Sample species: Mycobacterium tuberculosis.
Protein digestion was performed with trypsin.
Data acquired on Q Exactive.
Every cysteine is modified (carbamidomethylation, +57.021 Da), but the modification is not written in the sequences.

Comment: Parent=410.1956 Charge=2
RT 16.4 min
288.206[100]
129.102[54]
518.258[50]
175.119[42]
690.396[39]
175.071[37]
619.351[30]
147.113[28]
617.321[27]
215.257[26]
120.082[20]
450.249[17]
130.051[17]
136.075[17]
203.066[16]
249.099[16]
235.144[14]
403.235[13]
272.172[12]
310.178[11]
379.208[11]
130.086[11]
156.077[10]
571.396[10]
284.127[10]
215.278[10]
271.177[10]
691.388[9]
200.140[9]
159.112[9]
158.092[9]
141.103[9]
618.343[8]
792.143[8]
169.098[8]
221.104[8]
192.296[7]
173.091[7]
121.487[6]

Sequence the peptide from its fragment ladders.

The neutral mass is 818.377 Da for the 2+ precursor at m/z 410.1956.

Take water plus a proton (19.018) as the start and read the y series from the C-terminus:
y1 175.119: +156.101 = R
y2 288.206: +113.087 = L/I
y3 403.235: +115.029 = D
y4 518.258: +115.023 = D
y5 617.321: +99.063 = V
MH+ - last y ion: 202.06 = maybe A + M, or D + S; order not shown

Combined: <gap 202.06>VDDLR. These steps give only the mass of each gap. Each L may be isoleucine.

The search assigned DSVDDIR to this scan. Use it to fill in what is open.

202.06: DS, 202.059 by calculation
The peptide's calculated mass is 818.377 Da.

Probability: 99%
Peak annotations: 288.206 [y2], 518.258 [y4], 175.119 [y1], 175.071 [a2], 617.321 [y5], 203.066 [b2], 403.235 [y3], 284.127 [b3-H2O], 271.177 [y2-NH3], 158.092 [y1-NH3]